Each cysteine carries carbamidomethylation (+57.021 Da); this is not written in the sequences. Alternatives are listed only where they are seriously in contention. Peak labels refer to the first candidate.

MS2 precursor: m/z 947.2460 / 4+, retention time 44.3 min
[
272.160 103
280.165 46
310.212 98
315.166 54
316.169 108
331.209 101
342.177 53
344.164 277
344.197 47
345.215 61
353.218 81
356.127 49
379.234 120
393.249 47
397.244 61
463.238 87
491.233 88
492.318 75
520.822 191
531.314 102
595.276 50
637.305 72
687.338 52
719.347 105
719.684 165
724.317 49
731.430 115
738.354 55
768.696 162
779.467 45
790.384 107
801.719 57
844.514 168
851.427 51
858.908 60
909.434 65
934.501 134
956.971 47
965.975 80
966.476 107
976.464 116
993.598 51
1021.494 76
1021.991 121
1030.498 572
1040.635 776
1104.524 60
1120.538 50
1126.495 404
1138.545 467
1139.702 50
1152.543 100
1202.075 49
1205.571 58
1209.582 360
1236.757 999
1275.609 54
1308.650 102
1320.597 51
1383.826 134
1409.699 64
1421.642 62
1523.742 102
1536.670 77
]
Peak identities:
345.215  y3+ +TPK
531.314  y5+ +SV
731.430  y7+ +SI
844.514  y8+ +I
1040.635  y10+ +PV
520.822  y10++
1139.702  y11+ +V
1236.757  y12+ +P
1383.826  y13+ +F
342.177  b3+ +NVQ
637.305  b6+ +TGH
738.354  b7+ +T
1126.495  b10+ +LCD
858.908  b15++
909.434  b16++ +T
965.975  b17++ +L
1030.498  b18++ +E
687.338  b18+++
719.684  b19+++ +P
1152.543  b20++ +M(ox)
768.696  b20+++
1202.075  b21++ +V
801.719  b21+++
1275.609  b22++ +F
956.971  b17-H2O++
1021.494  b18-H2O++
1021.991  b18-NH3++
310.212  PVI internal
344.164  PM(ox)V internal
344.197  VFP internal
393.249  PVPV internal
397.244  PVIS internal
491.233  PM(ox)VF internal
966.476  b17++ isotope
Candidate sequences:
1. NVQTGHTLCDPKHEVTLEPM(ox)VFPVPVISISVTPK	0.99
Theoretical neutral mass: 3784.9532 Da; Mass error: +0.4 ppm; Bonds covered: 18 of 33; From protein: Elongation factor G (fusA, B6ENH1); Location: 379-412; Species: Aliivibrio salmonicida; Measured neutral mass: 3784.955 Da; Stretches of unproven order: N1-Q3, T4-H6, L8-D10, P11-V15, P25-V26, S28-I29, S30-V31, T32-K34
Apparently also in the isolation window: MNIDTDTQWASWDGVR (2+), giving y3+ 331.209, y6+ 719.347, y7+ 790.384, y8+ 976.464, y9+ 1104.524, y10+ 1205.571, y11+ 1320.597, y12+ 1421.642, y13+ 1536.670

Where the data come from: In terms of species, the sample is from Aliivibrio salmonicida LFI1238. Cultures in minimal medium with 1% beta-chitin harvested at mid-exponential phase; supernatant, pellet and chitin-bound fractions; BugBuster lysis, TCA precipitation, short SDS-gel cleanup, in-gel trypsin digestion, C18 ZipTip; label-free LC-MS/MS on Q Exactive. Proteolysis was carried out with trypsin. The spectra come from Q Exactive, and fragmentation was by HCD.